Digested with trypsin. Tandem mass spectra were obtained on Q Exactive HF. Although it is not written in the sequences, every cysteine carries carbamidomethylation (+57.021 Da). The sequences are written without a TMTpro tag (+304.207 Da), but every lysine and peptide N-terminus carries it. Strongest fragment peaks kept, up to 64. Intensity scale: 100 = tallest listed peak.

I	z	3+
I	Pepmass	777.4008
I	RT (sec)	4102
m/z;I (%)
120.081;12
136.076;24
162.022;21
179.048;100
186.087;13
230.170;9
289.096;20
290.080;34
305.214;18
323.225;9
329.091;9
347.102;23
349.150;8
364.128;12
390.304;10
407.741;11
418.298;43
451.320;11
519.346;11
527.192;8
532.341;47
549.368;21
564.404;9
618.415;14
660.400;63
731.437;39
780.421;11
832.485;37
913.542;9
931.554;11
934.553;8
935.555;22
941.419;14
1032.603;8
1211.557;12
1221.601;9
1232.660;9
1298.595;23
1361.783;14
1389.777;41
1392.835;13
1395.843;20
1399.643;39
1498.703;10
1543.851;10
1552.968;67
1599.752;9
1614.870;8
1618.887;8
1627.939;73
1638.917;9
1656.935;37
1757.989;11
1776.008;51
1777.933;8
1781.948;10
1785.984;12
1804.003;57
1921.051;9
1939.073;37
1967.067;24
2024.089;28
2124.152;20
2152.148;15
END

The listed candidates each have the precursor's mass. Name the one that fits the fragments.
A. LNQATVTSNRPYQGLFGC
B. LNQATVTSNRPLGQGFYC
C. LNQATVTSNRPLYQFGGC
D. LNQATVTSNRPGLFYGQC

LNQATVTSNRPGLFYGQC, labeled D. Matched b and y ion counts: 17 for A, 17 for B, 16 for C and 23 for D.

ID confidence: 99%
Peak identities: imm. F = 120.081, imm. Y = 136.076, y1 = 179.048, int(GQ) = 186.087, y2-H2O = 289.096, y2-NH3 = 290.080, intact tag = 305.214, y3-NH3 = 347.102, int(YGQ) = 349.150, y3 = 364.128, a1 = 390.304, b1 = 418.298, y4 = 527.192, b2 = 532.341, b3 = 660.400, b4 = 731.437, b5 = 832.485, b6-H2O = 913.542, b6 = 931.554, y8 = 941.419, b7 = 1032.603, y10 = 1211.557, y11 = 1298.595, a10 = 1361.783, b10 = 1389.777, y12 = 1399.643, y13 = 1498.703, b12 = 1543.851, y14 = 1599.752, b13-H2O = 1638.917, b13 = 1656.935, a14 = 1776.008, b14-H2O = 1785.984, b14 = 1804.003, a15 = 1939.073, b15 = 1967.067, b16 = 2024.089, a17 = 2124.152, b17 = 2152.148